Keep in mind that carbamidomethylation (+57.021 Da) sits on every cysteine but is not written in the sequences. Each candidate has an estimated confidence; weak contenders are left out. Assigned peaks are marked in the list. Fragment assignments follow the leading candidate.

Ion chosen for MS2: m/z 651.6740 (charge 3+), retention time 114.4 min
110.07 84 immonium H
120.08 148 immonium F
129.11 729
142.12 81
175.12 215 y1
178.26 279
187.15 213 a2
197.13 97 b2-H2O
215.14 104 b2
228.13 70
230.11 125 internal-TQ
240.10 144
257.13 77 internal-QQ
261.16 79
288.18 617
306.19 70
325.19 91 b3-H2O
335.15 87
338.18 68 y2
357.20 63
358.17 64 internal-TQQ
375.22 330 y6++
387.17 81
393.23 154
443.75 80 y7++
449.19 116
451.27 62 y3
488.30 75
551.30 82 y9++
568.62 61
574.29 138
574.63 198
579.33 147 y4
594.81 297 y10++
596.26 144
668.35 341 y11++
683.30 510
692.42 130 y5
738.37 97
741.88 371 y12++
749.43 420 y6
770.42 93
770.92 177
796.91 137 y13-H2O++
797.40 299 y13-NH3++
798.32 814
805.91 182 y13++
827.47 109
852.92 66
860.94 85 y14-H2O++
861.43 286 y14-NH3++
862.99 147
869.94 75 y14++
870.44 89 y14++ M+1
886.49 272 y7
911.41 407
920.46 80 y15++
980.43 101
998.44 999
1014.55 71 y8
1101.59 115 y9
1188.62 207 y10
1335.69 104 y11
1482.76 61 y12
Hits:
#1 LTQQFFSSQHGIQLYR	0.99
Monoisotopic mass: 1951.9904 Da | Mass error: +5.0 ppm | Share of listed intensity explained: 46% | Cleavages seen: 15 of 15 | Protein: ATP phosphoribosyltransferase (hisG, Q2KC02) | Residues: 141-156 | Measured neutral mass: 1952.000 Da | Order not fixed by the main ion series: none

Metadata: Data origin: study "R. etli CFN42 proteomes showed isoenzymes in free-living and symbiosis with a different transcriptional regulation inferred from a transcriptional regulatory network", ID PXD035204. The sample under study is from Rhizobium etli CFN 42. Sample conditions: strain: CFN42; material: bacteroids from root nodules; setting: symbiosis with Phaseolus vulgaris; time: 18 days post-inoculation. The protease here was trypsin. Mass spectrometer: LTQ. Fragmentation method: HCD.